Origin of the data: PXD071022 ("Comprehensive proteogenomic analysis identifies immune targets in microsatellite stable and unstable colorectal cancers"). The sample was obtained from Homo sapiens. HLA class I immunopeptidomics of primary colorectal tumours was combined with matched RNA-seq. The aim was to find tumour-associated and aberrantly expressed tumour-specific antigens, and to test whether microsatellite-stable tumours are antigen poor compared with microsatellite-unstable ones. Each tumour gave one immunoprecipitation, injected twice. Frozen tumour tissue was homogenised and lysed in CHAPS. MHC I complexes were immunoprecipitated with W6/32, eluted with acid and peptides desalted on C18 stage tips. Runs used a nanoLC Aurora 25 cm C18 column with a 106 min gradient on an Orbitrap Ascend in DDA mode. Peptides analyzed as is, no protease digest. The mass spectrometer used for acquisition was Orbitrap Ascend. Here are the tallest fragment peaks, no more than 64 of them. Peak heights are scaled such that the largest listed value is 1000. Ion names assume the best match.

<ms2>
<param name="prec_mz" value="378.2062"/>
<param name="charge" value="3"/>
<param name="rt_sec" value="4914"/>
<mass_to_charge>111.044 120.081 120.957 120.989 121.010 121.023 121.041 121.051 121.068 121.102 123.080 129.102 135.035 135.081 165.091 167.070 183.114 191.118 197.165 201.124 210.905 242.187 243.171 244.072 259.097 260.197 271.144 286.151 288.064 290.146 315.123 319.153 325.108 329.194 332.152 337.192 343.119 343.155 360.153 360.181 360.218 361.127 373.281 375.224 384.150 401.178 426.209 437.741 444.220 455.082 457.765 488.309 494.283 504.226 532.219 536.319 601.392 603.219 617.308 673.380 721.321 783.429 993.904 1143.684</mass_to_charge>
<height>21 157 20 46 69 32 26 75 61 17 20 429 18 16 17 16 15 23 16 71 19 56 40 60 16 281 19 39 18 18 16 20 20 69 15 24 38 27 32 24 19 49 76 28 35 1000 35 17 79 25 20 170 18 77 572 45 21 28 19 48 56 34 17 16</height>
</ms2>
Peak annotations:
ion	m/z
y(2)-H2O	242.19
y(2)-NH3	243.17
y(2)	260.20
b(2)	286.15
y(3)	373.28
b(3)-NH3	384.15
b(3)	401.18
y(4)	488.31
a(4)	504.23
b(4)	532.22
y(5)	601.39
Sequence: REDMIDIKL (very strong)
PTMs: none; Theoretical neutral mass: 1131.5958 Da; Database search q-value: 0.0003; From protein: Ras-related protein Rab-6A (RAB6A, P20340); Neutral mass: 1131.597 Da; Order not shown by the fragments: R1-E2, K8-L9